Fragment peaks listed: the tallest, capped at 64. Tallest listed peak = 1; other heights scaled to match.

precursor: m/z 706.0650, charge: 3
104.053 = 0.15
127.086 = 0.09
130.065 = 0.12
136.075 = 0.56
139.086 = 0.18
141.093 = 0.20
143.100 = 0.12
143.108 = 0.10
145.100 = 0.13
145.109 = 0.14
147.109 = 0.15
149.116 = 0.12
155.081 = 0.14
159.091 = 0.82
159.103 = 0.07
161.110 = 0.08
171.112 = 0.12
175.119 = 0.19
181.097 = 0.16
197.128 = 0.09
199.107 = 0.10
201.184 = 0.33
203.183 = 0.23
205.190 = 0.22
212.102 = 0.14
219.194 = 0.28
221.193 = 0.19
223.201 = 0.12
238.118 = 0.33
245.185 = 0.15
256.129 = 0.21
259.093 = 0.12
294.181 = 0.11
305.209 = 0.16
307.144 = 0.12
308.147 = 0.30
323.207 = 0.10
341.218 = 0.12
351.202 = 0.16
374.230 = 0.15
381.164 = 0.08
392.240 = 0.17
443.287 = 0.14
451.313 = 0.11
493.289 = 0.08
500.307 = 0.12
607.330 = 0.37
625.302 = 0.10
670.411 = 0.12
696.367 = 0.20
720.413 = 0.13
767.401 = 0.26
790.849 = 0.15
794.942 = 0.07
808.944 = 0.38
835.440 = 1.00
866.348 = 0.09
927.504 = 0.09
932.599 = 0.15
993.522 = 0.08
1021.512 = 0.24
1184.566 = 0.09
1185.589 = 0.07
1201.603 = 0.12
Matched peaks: 245.185 -> y2 | 443.287 -> y4 | 500.307 -> y5 | 932.599 -> y6 | 392.240 -> b1 | 493.289 -> b2 | 607.330 -> b3 | 720.413 -> b4 | 835.440 -> b5 | 1021.512 -> b6 | 1184.566 -> b7 | 808.944 -> b8^2 | 927.504 -> b11-H2O^2 | 993.522 -> a6 | 238.118 -> GPT-H2O internal | 256.129 -> GPT internal | 136.075 -> Y immonium | 159.091 -> W immonium | 305.209 -> intact tag
First choice: (+304.21)-STNLDWYK(+304.21)GPTLL - almost certain, 99%
Calculated mass: 2115.1826 Da
Error: -4.4 ppm
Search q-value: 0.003
Specificity: one end was not made by the enzyme

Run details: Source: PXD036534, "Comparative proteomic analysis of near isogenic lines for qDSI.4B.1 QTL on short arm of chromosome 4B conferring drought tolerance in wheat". The sample under study is from Triticum aestivum. Experimental condition: strain: near-isogenic line pair qDSI.4B.1-8; material: flag leaf; time: 7 days after anthesis; fraction: 8. Protein digestion was performed with trypsin. Note that the instrument was Q Exactive HF.